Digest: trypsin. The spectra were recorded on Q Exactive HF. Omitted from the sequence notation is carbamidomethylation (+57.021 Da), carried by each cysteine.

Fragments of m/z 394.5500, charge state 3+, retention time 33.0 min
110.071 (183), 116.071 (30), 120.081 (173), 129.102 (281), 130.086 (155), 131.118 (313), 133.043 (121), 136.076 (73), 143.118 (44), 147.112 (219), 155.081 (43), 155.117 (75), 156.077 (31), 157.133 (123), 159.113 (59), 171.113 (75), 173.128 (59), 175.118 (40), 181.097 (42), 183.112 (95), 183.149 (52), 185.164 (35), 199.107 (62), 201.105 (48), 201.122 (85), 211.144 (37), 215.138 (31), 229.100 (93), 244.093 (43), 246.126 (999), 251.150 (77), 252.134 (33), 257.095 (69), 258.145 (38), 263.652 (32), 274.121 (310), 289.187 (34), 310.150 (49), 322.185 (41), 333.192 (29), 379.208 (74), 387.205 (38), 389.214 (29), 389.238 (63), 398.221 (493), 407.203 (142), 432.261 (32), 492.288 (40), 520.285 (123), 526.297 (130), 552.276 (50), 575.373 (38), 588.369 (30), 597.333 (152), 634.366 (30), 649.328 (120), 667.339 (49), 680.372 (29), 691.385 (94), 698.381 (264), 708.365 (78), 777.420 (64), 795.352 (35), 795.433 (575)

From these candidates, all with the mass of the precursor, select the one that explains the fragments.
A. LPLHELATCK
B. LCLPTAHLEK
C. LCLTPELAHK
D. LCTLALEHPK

(B)
b and y ions matched: 2 for A, 10 for B, 6 for C and 2 for D.

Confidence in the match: almost certain
Peaks accounted for:
  246.126 a2
  795.433 y7
  398.221 y7²⁺
  274.121 b2
  129.102 y1-H2O
  698.381 y6
  147.112 y1
  110.071 imm. H
  130.086 y1-NH3
  597.333 y5
  407.203 internal PTAH
  526.297 y4
  520.285 internal PTAHL
  133.043 imm. C(cam)
  649.328 internal PTAHLE
  251.150 internal HL
  171.113 internal PT-CO
  777.420 y7-H2O
  389.238 y3
  199.107 internal PT
  183.149 internal LP-CO
  310.150 internal TAH
  181.097 internal PT-H2O
  322.185 internal AHL
  387.205 b3
  258.145 y2-H2O
  211.144 internal LP
  263.652 y4²⁺
  680.372 y6-H2O
  389.214 y7-H2O²⁺